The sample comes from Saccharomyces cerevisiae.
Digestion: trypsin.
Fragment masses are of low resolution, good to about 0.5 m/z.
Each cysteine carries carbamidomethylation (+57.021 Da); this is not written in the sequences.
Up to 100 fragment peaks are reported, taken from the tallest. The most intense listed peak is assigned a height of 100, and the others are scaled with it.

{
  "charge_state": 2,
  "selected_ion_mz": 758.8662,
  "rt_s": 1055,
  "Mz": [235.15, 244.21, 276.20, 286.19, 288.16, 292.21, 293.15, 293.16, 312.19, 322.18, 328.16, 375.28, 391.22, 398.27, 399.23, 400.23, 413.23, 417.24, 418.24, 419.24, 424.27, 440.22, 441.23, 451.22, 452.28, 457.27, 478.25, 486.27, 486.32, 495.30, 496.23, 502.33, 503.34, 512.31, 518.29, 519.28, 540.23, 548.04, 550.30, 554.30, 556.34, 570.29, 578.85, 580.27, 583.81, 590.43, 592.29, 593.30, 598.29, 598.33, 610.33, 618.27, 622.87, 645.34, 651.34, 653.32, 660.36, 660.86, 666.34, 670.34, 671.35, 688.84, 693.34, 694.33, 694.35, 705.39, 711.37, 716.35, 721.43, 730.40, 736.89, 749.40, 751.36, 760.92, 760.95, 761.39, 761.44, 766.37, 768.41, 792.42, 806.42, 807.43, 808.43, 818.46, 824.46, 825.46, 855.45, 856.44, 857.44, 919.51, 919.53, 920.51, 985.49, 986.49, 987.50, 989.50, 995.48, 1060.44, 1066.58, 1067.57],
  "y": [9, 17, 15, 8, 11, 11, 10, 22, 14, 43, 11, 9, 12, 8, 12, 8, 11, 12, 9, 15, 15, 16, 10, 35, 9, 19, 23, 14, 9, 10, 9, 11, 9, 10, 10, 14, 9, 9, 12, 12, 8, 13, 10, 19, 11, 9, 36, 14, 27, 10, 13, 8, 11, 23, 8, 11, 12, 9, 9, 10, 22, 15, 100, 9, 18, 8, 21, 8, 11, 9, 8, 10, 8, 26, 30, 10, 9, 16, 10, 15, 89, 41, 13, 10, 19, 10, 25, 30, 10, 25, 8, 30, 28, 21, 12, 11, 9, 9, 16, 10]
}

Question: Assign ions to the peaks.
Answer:
y2: 276.20
y3: 391.22
y4: 478.25
y5: 592.29
y6: 693.34
y7: 806.42
y8: 919.51
y9: 1066.58
b3: 322.18
b4: 451.22
b5: 598.29
b6: 711.37
b7: 824.46
b5-H2O: 580.27
a5: 570.29
b4 iso1: 452.28
y5 iso1: 593.30
y6 iso1: 694.33
y7 iso1: 807.43
b7 iso1: 825.46
y9 iso1: 1067.57

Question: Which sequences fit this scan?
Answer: SAYEFLITNSDEK
Reliability: high
Alternatives: none

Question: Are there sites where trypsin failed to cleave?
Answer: Missed cleavages: none.

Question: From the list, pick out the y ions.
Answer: y2, y3, y4, y5, y6, y7, y8 and y9.

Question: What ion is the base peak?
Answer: m/z 693.34 = y6; the last 6 residues (TNSDEK), charge 1+.

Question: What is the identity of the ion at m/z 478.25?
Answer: The ion y4 accounts for m/z 478.25: the last 4 residues (SDEK), charge 1+.